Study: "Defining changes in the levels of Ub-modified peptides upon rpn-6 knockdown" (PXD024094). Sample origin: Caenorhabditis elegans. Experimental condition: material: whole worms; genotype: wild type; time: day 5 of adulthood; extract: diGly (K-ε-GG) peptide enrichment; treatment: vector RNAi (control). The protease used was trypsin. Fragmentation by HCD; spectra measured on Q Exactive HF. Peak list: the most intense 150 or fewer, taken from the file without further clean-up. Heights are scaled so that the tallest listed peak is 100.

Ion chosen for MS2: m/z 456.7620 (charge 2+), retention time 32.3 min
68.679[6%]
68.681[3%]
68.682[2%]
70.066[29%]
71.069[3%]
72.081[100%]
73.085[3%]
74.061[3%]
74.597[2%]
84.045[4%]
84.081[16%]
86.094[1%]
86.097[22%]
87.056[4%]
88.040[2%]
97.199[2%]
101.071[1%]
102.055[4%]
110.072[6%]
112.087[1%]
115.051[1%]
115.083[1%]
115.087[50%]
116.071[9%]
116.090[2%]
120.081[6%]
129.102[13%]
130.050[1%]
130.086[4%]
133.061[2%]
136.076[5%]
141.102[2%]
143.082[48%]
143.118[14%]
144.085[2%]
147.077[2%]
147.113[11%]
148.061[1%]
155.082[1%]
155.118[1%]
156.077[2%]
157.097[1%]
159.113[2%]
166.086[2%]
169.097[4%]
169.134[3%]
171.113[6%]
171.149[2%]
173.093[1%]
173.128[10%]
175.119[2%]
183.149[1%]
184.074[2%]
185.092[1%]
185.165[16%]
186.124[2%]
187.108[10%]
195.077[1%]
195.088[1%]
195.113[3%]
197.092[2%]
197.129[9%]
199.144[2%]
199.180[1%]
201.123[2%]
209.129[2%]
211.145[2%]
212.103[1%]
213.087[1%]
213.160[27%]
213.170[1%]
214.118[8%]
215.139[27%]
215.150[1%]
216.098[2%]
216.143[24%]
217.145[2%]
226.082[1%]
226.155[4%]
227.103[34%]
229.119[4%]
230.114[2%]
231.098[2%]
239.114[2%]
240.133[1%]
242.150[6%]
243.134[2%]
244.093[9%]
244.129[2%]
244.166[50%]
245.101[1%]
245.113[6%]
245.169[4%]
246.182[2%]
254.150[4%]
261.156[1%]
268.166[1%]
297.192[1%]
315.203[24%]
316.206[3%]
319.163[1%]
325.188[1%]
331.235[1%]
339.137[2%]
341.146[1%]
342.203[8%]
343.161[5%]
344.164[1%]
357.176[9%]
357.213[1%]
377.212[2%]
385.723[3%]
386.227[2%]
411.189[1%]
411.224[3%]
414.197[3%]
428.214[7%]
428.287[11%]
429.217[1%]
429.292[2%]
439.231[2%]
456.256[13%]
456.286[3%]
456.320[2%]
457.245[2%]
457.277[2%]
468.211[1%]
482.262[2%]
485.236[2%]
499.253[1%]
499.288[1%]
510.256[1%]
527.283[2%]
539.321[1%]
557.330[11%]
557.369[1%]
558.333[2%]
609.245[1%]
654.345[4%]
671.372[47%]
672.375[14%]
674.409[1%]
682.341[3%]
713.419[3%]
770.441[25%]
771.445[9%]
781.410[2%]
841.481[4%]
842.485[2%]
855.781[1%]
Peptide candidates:
#1 AAVNEIAPK	99%
Modifications: none
Elemental formula: C40H69N11O13
Precursor error: +2.0 ppm
Intensity explained: 68%
Bonds covered: 8 of 8
Taxon: Caenorhabditis elegans
Residues whose order the peaks leave open: none
Peak labels: 147.11 is y1, 244.17 is y2, 315.20 is y3, 428.29 is y4, 557.33 is y5, 671.37 is y6, 770.44 is y7, 385.72 is y7^2, 841.48 is y8, 143.08 is b2, 242.15 is b3, 485.24 is b5, 129.10 is y1-H2O, 130.09 is y1-NH3, 226.16 is y2-H2O, 297.19 is y3-H2O, 539.32 is y5-H2O, 654.35 is y6-NH3, 377.21 is y7-NH3^2, 468.21 is b5-NH3, 115.09 is a2, 141.10 is int. AP-CO, 143.12 is int. AV-CO, 169.10 is int. AP, 171.11 is int. AV, 186.12 is int. VN-CO, 214.12 is int. VN, 215.14 is int. EI-CO, 216.10 is int. NE-CO, 226.08 is int. NE-H2O, 243.13 is int. EI, 244.09 is int. NE, 343.16 is int. VNE, 357.18 is int. NEI, 411.22 is int. EIAP, 414.20 is int. AVNE, 428.21 is int. NEIA, 70.07 is imm(P), 72.08 is imm(V), 84.05 is imm(E-H2O), 84.08 is imm(K-NH3), 86.10 is imm(L/I), 87.06 is imm(N), 102.06 is imm(E), 71.07 is imm(P) M+1, 73.09 is imm(V) M+1, 116.09 is a2 M+1, 144.09 is b2 M+1, 245.17 is y2 M+1, 316.21 is y3 M+1, 344.16 is int. VNE M+1, 386.23 is y7^2 M+1, 429.22 is int. NEIA M+1, 429.29 is y4 M+1, 558.33 is y5 M+1, 672.38 is y6 M+1, 771.45 is y7 M+1, 842.49 is y8 M+1